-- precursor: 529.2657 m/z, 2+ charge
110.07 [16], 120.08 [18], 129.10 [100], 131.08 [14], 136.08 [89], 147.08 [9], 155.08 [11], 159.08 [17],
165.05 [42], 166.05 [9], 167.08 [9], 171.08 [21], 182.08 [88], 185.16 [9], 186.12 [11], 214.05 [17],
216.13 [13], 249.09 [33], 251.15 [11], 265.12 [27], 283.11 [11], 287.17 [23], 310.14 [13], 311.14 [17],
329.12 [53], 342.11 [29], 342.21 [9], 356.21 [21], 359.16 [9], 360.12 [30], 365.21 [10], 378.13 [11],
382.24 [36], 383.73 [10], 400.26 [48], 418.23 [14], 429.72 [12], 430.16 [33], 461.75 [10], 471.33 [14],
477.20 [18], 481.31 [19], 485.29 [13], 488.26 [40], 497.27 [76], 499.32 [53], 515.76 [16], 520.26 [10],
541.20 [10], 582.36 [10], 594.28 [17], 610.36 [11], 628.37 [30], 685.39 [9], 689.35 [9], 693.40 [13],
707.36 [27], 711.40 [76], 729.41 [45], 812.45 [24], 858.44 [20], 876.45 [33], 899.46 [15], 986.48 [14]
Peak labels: 136.08 is immonium Y | 182.08 is y1+ | 497.27 is precursor-CH4SO++ | 711.40 is b7-H2O+ | 329.12 is y2+ | 499.32 is b5+ | 400.26 is b4+ | 729.41 is b7+ | 382.24 is b4-H2O+ | 430.16 is y3+ | 876.45 is b8+ | 249.09 is int. TM(+15.99) | 628.37 is b6+ | 360.12 is int. ETM(+15.99)-H2O | 265.12 is y2-CH4SO+ | 707.36 is y6-CH4SO+ | 812.45 is b8-CH4SO+ | 287.17 is b3+ | 356.21 is b7-H2O++ | 858.44 is b8-H2O+ | 481.31 is b5-H2O+ | 477.20 is int. VETM(+15.99) | 159.08 is b2+ | 594.28 is y5-CH4SO+ | 899.46 is y7+ | 131.08 is a2+ | 986.48 is y8+ | 471.33 is a5+ | 216.13 is int. SK | 429.72 is b8-H2O++ | 610.36 is b6-H2O+ | 378.13 is int. ETM(+15.99) | 520.26 is precursor-H2O++ | 541.20 is y4-H2O+ | 365.21 is b7++
Call: ASKLVETM(+15.99)Y, probability 99%
Mods: oxidation on M8
Elemental formula: C46H76N10O16S
Monoisotopic mass: 1056.5161 Da
Error: +0.7 ppm
Share of listed intensity explained: 67%
Protein match: Transmembrane protein 135 (TMEM135, Q86UB9)
Taxon: Homo sapiens
Observed mass: 1056.517 Da
Order not fixed by the main ion series: none

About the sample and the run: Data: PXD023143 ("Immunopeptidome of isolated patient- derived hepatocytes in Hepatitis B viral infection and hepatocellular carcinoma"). In terms of species, the sample is from Homo sapiens. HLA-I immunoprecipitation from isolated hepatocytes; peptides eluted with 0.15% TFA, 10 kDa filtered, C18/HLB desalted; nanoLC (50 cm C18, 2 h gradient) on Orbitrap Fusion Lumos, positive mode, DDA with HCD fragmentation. Sample details: extract: HLA-I bound peptides (immunoprecipitation). Note that the peptides were measured with no protease digestion. MS instrument: Orbitrap Fusion Lumos | fragmentation: HCD.